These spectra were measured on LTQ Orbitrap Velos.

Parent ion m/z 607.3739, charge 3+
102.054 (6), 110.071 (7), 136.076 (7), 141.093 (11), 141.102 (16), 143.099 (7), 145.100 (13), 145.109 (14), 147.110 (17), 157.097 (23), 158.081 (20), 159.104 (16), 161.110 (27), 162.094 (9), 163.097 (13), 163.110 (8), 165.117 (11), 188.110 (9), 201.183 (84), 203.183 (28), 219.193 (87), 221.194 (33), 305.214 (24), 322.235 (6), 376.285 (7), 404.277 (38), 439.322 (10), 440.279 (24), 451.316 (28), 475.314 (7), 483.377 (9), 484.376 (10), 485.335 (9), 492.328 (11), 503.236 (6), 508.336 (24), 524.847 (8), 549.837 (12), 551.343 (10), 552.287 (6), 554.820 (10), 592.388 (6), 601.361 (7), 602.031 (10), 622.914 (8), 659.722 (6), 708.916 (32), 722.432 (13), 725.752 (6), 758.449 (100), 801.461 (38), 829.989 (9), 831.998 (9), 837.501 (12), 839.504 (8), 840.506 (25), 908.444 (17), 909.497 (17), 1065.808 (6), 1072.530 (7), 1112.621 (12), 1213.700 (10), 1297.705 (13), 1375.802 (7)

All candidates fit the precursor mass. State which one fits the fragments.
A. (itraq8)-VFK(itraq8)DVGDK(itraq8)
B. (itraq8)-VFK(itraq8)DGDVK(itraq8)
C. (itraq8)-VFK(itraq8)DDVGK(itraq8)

(itraq8)-VFK(itraq8)DDVGK(itraq8), candidate C. Matched fragment ions of the b and y series: 7 for A, 7 for B and 9 for C.

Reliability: high
What each peak is:
mz,ion
305.214,intact tag
376.285,a1
404.277,b1
451.316,y1
492.328,b3^2
508.336,y2
549.837,b4^2
551.343,b2
601.361,p-H2O^3
708.916,y7^2
722.432,y4
1213.700,b5